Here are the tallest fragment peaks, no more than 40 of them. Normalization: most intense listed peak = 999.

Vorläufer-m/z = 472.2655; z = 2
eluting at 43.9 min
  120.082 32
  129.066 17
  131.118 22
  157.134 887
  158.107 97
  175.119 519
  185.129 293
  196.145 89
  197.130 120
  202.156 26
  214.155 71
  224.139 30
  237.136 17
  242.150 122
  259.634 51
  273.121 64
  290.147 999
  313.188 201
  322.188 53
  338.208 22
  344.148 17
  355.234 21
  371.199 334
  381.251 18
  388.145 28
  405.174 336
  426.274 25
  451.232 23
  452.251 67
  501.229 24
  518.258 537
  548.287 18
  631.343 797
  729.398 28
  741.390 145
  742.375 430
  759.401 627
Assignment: ALQLLDDR
Certainty: very strong, 99%
Elemental formula: C40H70N12O14; Explained intensity: 91%; Bonds covered: 6 of 7; Source protein: Alcohol dehydrogenase, zinc-containing (BruAb1_0864, Q57DQ4); Protein's organism: Brucella abortus; Measured neutral mass: 942.516 Da; Residues the ladder does not order: A1-L2
Peak labels:
  120.082 32 = ?
  129.066 17 = ?
  131.118 22 = ?
  157.134 887 = a2
  158.107 97 = ?
  175.119 519 = y1
  185.129 293 = b2
  196.145 89 = ?
  197.130 120 = ?
  202.156 26 = ?
  214.155 71 = internal LQ-CO
  224.139 30 = ?
  237.136 17 = ?
  242.150 122 = internal LQ
  259.634 51 = y4++
  273.121 64 = y2-NH3
  290.147 999 = y2
  313.188 201 = b3
  322.188 53 = ?
  338.208 22 = ?
  344.148 17 = internal LDD
  355.234 21 = internal LQL
  371.199 334 = y6-H2O++
  381.251 18 = ?
  388.145 28 = y3-NH3
  405.174 336 = y3
  426.274 25 = b4
  451.232 23 = ?
  452.251 67 = ?
  501.229 24 = y4-NH3
  518.258 537 = y4
  548.287 18 = ?
  631.343 797 = y5
  729.398 28 = ?
  741.390 145 = y6-H2O
  742.375 430 = y6-NH3
  759.401 627 = y6

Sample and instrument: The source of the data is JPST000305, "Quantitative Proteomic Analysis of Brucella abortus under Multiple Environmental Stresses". The specimen is from Brucella abortus. Enzyme used for proteolysis: trypsin. The spectra were recorded on Q Exactive.